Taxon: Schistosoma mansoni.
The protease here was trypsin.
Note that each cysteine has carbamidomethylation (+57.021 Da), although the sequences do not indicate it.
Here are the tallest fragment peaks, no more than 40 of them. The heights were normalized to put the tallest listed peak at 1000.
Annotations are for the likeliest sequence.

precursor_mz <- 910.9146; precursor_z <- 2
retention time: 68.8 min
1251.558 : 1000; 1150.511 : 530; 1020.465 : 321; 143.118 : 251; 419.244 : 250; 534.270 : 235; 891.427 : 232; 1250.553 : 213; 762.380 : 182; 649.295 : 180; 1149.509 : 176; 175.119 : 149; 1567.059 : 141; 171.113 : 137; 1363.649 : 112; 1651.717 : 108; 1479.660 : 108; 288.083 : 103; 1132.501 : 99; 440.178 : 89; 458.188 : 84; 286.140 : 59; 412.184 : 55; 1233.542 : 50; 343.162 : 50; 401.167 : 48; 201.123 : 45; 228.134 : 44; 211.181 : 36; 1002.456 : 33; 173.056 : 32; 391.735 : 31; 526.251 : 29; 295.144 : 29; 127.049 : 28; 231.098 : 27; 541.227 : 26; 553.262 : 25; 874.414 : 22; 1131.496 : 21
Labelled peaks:
* 143.118 = a2
* 171.113 = b2
* 173.056 = int(GD)
* 175.119 = y1
* 228.134 = b3
* 231.098 = int(TE)
* 286.140 = int(LGD)
* 288.083 = int(GDD)
* 343.162 = b4
* 401.167 = int(LGDD)
* 419.244 = y3
* 440.178 = b5-H2O
* 458.188 = b5
* 534.270 = y4
* 553.262 = b6-H2O
* 649.295 = y5
* 762.380 = y6
* 891.427 = y7
* 1002.456 = y8-H2O
* 1020.465 = y8
* 1131.496 = y9-H2O
* 1149.509 = y9
* 1250.553 = y10
* 1363.649 = y11
Candidate: GLGDDLTEEEIDDMIR
Confidence: 99%
PTMs: none | Calculated mass: 1819.8146 Da | Precursor error: +0.0 ppm | Cleavages seen: 13 of 15 | Precursor neutral mass: 1819.815 Da